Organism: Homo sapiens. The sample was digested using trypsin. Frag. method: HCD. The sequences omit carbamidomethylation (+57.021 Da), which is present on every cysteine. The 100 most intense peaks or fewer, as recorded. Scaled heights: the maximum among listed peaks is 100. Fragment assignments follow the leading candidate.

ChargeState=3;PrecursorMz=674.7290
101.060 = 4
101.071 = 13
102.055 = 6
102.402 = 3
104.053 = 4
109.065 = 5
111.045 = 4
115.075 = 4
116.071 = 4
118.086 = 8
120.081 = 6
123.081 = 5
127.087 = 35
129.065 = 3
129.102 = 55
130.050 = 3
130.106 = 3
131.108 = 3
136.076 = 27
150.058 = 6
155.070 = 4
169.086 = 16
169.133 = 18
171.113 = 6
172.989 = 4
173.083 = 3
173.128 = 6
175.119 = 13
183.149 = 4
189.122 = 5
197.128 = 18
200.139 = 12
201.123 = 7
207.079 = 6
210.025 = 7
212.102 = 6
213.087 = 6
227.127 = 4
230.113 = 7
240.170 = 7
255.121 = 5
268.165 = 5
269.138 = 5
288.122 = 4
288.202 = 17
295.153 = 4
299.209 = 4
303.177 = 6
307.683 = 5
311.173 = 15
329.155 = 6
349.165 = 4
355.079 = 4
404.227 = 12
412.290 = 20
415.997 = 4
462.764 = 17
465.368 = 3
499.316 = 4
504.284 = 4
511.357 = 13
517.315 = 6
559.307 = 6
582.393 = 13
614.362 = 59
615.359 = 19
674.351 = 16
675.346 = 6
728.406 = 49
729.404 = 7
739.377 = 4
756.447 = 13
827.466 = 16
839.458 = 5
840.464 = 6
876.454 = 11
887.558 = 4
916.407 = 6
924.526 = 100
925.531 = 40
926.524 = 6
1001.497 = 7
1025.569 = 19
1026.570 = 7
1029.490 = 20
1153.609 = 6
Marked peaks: 175.12: y1 +R | 303.18: y3 +GA | 404.23: y4 +T | 517.32: y5 +I | 614.36: y6 +P | 307.68: y6++ | 728.41: y7 +N | 827.47: y8 +V | 924.53: y9 +P | 462.76: y9++ | 1025.57: y10 +T | 1153.61: y11 +Q | 171.11: b2 +VA | 299.21: b3 +K | 412.29: b4 +L | 511.36: b5 +V | 582.39: b6 +A | 756.45: b8 +SS | 504.28: y10-H2O++ | 129.07: internal-GA | 169.13: internal-PV-CO | 173.13: internal-SL-CO | 197.13: internal-PV | 200.14: internal-AK | 201.12: internal-SL | 212.10: internal-NP | 230.11: internal-QT | 311.17: internal-PVN | 101.07: Imm-Q | 615.36: y6 iso1 | 729.40: y7 iso1 | 925.53: y9 iso1 | 1026.57: y10 iso1
Match: VAKLVASSLQTPVNPITGAR (very strong, 99%)
Elemental formula: C89H156N26O27
Calculated monoisotopic mass: 2021.1633 Da
From protein: Protein FAM161A (FAM161A, Q3B820)
Location: 7-26